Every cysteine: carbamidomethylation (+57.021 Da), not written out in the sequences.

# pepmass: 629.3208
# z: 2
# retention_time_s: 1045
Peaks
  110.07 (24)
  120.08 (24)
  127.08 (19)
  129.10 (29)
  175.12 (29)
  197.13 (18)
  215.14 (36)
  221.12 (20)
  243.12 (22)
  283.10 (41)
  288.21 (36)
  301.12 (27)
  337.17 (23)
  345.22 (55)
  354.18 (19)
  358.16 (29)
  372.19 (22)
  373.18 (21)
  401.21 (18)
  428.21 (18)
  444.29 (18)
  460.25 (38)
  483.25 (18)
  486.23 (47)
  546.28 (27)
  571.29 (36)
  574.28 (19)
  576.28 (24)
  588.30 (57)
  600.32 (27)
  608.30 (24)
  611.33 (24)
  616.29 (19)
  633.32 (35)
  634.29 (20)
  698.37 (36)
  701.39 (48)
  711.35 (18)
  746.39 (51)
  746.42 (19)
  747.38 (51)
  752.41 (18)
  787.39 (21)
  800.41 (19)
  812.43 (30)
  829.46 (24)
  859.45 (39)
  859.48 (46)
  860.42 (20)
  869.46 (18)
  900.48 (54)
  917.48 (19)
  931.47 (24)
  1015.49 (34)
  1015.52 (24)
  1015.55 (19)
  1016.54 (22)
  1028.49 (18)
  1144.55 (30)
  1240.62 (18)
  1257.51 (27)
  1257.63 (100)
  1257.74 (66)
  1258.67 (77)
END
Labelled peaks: 215.14 (a2), 345.22 (y3), 358.16 (b3), 428.21 (int DAQI), 460.25 (y4), 571.29 (y5-NH3), 588.30 (y5), 701.39 (y6), 812.43 (y7-NH3), 829.46 (y7), 900.48 (y8), 1015.52 (y9), 1144.55 (y10), 1257.63 (precursor)
Likeliest peptide: LEDAQIQDLGR, 50% / LEDAQLQDLGR, 50%
Observed mass: 1256.627 Da

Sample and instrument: Biological source: Taenia hydatigena. The study compares the proteomes of two parts of the larval cyst (Cysticercus tenuicollis) of the canine tapeworm Taenia hydatigena: the scolex (CS) and the cyst without the scolex (CWS). The cysts were collected from the mesentery of slaughtered sheep and profiled by label-free LC-MS/MS, with selected proteins validated by Western blotting. The digest was prepared with trypsin. What were the spectra measured on? TripleTOF 5600.